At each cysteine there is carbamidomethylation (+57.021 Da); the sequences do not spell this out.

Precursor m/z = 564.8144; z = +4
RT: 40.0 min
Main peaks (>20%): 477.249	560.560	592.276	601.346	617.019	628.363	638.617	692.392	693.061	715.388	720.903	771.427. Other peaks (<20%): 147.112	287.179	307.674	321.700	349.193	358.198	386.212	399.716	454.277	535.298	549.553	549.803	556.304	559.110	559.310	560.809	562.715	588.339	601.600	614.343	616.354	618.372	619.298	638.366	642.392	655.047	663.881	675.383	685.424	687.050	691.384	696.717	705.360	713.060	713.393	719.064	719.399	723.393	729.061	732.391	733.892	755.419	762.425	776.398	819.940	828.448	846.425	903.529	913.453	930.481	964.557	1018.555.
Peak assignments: y14++ = 720.903, y13++ = 692.392, y11++ = 628.363, b6 = 715.388, y15++ = 771.427, precursor-NH3++++ = 560.560, b5 = 601.346, y4 = 477.249, y5 = 592.276, precursor-NH3++++ isotope = 560.809, y20+++ isotope = 719.399, b6++ = 358.198, y12++ = 663.881, y7 = 776.398, y6 = 705.360, b4 = 454.277, y20+++ = 719.064, b7-H2O++ = 399.716, y1 = 147.112, PRVFN internal = 614.343, b6-H2O++ = 349.193, y16++ = 828.448, y16-NH3++ = 819.940, y15-H2O++ = 762.425, b9-NH3 = 913.453, b9 = 930.481
Top hit: TPRVFNTGGAPRILALDCGLK
Reliability: very high, 99%
PTMs: only the fixed ones | Molecular formula: C99H166N30O28S | Cleavages seen: 13 of 20 | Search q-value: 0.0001 | Organism: Homo sapiens | Neutral mass: 2255.228 Da | Order not shown by the fragments: P2-V4, P11-L14, C18-L20

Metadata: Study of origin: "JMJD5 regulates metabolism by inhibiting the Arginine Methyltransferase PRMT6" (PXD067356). Organisms in this study: Homo sapiens and Mus musculus. Sample details: genotype: JMJD5 wild type. Cleaved with trypsin. Note that the data were acquired on Orbitrap Fusion Lumos with HCD fragmentation.